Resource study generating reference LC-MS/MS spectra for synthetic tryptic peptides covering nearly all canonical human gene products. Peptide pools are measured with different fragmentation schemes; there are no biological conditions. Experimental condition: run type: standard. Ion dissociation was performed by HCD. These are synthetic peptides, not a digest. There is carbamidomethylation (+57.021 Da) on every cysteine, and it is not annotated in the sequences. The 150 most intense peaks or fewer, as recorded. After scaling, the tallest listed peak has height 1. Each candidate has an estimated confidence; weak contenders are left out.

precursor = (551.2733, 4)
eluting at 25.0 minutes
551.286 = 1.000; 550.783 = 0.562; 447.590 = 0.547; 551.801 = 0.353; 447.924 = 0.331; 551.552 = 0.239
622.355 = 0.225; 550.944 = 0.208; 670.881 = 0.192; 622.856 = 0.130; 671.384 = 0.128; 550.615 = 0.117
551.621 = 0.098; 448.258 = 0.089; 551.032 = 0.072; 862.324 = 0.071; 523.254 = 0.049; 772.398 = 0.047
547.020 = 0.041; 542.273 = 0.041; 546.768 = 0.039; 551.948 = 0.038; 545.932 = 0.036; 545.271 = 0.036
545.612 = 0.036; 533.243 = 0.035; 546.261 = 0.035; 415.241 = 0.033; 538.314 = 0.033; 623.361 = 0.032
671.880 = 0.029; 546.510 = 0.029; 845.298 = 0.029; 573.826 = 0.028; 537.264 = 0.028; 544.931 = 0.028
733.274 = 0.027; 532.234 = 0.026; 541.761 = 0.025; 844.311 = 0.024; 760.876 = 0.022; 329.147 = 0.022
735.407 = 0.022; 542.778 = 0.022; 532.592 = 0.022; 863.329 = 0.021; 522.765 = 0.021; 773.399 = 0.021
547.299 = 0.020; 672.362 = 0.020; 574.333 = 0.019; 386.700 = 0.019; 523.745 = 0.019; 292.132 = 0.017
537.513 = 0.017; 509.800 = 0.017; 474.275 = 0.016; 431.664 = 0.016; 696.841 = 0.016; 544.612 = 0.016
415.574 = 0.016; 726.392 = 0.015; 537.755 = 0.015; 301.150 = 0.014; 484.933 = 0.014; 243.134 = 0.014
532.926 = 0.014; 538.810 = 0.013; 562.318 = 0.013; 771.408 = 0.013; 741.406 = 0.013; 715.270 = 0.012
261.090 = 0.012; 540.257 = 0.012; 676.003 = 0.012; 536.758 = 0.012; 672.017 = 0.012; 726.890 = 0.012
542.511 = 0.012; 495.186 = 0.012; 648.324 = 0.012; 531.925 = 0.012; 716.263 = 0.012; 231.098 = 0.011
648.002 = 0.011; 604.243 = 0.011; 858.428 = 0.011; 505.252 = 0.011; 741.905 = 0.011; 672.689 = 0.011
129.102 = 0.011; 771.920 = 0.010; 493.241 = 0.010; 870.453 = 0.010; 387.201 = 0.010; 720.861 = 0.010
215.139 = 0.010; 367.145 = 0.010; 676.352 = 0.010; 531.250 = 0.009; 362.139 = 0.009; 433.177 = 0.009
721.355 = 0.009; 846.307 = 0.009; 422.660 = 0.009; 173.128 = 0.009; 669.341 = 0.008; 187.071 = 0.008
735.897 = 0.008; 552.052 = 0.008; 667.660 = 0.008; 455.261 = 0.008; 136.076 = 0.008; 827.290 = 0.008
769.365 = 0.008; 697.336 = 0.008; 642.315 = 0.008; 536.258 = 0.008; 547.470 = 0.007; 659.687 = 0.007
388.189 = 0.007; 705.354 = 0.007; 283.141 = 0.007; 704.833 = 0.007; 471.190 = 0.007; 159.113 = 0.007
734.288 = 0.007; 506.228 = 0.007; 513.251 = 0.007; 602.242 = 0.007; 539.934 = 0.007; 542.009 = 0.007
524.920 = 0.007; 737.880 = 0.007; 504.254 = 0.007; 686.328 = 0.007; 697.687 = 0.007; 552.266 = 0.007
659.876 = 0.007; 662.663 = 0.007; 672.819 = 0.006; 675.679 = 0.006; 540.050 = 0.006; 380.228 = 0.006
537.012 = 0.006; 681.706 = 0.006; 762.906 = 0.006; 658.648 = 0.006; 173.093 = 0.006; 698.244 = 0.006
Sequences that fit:
1) METANGEEPPAGPPVSLHGRR (99%)
PTMs: none
Precursor error: -0.3 ppm
Measured neutral mass: 2201.064 Da
Order not fixed by the main ion series: M1-E2, N5-G6, P13-R21
Annotation:
ion	m/z
internal-TA	173.093
internal-GE	187.071
internal-ET	231.098
b2	261.090
b3	362.139
y12+++	415.241
y12+++ isotope	415.574
b4	433.177
y13+++	447.590
y13+++ isotope	447.924
y13+++ 2nd isotope	448.258
y9++	509.800
y10++	538.314
y10++ isotope	538.810
precursor-H2O++++	546.768
precursor-NH3++++	547.020
y11++	573.826
y11++ isotope	574.333
b6	604.243
y12++	622.355
y12++ isotope	622.856
y12++ 2nd isotope	623.361
y19+++	648.002
y13++	670.881
y13++ isotope	671.384
y13++ 2nd isotope	671.880
b7-H2O	715.270
b7-NH3	716.263
y14-H2O++	726.392
y14-H2O++ isotope	726.890
b7	733.274
y14++	735.407
b8-H2O	844.311
b8-NH3	845.298
b8-NH3 isotope	846.307
b8	862.324
b8 isotope	863.329